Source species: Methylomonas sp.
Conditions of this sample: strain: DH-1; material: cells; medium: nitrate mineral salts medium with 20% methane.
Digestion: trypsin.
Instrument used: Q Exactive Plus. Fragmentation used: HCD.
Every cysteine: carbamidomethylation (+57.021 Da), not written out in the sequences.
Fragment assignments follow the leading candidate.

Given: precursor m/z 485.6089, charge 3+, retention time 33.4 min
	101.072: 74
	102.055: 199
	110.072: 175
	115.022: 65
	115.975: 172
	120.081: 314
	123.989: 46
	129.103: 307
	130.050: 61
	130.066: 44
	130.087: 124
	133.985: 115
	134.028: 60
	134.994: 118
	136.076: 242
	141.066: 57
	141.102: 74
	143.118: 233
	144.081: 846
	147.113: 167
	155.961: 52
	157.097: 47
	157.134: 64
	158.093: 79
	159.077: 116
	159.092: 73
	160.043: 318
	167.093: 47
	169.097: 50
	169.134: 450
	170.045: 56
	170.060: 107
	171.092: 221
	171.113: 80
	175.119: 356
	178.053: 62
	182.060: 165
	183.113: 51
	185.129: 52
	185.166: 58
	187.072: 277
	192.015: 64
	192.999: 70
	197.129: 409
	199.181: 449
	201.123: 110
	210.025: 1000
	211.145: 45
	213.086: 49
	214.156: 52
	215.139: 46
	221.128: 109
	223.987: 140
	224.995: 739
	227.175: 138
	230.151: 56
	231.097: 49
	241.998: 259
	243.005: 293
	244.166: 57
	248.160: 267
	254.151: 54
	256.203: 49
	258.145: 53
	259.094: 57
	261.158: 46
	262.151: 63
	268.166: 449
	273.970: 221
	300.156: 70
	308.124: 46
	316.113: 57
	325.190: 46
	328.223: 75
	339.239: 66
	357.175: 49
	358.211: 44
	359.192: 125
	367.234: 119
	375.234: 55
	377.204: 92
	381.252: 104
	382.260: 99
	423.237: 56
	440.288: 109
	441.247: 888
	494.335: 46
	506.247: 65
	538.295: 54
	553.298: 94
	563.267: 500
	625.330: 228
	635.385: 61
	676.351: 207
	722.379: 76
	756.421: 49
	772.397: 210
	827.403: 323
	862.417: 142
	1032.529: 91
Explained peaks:
147.11  y1 +K
248.16  y2 +T
377.20  y3 +E
506.25  y4 +E
563.27  y5 +G
676.35  y6 +L
862.42  y8 +GE
1032.53  y10 +AV
227.18  b2 +LL
494.34  b5 +PVA
129.10  y1-H2O
130.09  y1-NH3
230.15  y2-H2O
359.19  y3-H2O
199.18  a2
102.06  imm(E)
First choice: LLPVAVGELGEETK [99%]
Mods: none
Theoretical neutral mass: 1453.8028 Da
Matched intensity: 19%
Cleavages seen: 10 of 13
Protein match: ATP synthase gamma chain (atpG, A0AA91DCS9)
Position in protein: 188-201